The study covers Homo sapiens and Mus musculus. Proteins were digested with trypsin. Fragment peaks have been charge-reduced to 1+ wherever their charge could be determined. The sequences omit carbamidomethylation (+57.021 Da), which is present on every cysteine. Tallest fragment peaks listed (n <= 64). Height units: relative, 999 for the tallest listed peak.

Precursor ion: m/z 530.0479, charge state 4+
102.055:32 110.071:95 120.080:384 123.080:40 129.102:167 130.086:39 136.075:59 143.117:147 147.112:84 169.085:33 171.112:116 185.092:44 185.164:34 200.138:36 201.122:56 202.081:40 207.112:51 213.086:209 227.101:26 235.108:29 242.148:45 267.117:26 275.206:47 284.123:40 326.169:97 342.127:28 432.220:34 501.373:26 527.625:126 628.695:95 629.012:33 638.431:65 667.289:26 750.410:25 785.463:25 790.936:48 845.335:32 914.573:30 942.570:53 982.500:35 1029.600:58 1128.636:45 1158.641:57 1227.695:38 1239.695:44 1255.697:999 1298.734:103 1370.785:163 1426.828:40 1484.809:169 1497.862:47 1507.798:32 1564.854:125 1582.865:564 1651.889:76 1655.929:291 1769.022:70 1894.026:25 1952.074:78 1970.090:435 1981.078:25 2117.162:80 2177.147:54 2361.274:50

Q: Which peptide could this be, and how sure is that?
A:
1. FSNISAAKAVADAIRTSLGPK, near certain, 99%

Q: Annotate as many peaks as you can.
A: 147.112 is y1, 942.570 is y9, 1128.636 is y11, 1227.695 is y12, 1298.734 is y13, 1426.828 is y14, 1497.862 is y15, 1655.929 is y17, 1769.022 is y18, 1970.090 is y20, 235.108 is b2, 129.102 is y1-H2O, 130.086 is y1-NH3, 242.148 is y5-H2O^2+, 1952.074 is y20-H2O, 207.112 is a2, 2117.162 is p, 120.080 is F immonium

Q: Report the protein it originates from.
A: T-complex protein 1 subunit delta (CCT4, P50991, Homo sapiens), residues 35 to 55; the same sequence is also encoded elsewhere (other genes: 1).

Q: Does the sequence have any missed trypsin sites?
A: 2 left uncut: after K8 and R15.

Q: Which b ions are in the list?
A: b2.

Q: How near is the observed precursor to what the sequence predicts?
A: With a calculated m/z of 530.0483, the error comes to -0.7 ppm.